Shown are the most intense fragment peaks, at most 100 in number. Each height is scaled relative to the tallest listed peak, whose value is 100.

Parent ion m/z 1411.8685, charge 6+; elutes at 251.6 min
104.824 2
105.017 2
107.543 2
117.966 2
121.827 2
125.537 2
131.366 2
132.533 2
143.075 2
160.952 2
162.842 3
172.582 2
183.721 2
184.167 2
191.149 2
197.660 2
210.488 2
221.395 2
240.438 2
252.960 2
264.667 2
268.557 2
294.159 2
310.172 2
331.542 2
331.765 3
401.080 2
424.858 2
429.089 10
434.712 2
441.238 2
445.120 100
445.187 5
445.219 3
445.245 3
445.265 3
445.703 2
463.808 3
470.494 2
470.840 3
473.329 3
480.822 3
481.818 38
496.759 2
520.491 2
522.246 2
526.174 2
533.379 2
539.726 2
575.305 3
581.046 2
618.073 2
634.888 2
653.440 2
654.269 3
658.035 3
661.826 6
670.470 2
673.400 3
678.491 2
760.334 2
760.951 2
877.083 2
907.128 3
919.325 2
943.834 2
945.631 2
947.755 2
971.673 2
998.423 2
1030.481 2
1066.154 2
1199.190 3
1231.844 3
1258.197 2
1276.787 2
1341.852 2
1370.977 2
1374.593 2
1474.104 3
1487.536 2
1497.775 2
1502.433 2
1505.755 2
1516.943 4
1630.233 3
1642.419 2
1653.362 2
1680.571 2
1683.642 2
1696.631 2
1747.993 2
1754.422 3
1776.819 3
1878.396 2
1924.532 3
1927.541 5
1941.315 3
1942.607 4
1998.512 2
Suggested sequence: unknown
Observed mass: 8465.167 Da

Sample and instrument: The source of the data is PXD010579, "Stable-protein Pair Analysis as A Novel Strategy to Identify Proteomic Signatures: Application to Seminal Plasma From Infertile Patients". The biological material was derived from Homo sapiens. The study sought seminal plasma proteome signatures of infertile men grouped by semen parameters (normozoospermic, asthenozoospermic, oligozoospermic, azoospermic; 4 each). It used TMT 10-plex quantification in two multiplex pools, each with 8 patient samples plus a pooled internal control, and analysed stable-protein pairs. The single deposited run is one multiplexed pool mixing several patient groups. Recorded for this sample: material: seminal plasma. Proteins were subjected to digestion with trypsin. Spectra were acquired by HCD fragmentation; the instrument was LTQ Orbitrap Velos.